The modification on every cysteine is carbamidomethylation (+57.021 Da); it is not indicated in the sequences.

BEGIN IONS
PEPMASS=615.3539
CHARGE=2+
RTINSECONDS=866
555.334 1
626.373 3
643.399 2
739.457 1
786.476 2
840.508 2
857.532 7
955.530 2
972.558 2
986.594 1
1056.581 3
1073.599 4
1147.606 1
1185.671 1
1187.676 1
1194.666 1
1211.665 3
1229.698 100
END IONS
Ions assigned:
m/z 643.399: y5
m/z 857.532: y7 +TL
m/z 972.558: y8 +D
m/z 1073.599: y9 +T
m/z 555.334: y4-NH3
m/z 626.373: y5-NH3
m/z 739.457: y6-NH3
m/z 840.508: y7-NH3
m/z 955.530: y8-NH3
m/z 1056.581: y9-NH3
m/z 1229.698: p
Top candidate: GVTDTLAQIRR
ID confidence: highly likely
Competing matches: none found
Modifications: none
Chemical formula: C51H92N18O17
Precursor mass error: +3.6 ppm
Cleavages seen: 4 of 10
Source protein: SRC kinase signaling inhibitor 1 (Srcin1, Q9QWI6)
Observed mass: 1228.693 Da
Residues whose order the peaks leave open: G1-V2, T5-L6, A7-R11

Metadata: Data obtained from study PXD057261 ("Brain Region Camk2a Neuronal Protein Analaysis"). Sampled organism(s): Mus musculus. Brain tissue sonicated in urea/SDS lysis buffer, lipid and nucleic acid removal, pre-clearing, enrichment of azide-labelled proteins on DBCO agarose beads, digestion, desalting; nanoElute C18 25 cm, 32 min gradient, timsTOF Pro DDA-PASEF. Digestion enzyme: trypsin. Instrument: timsTOF Pro.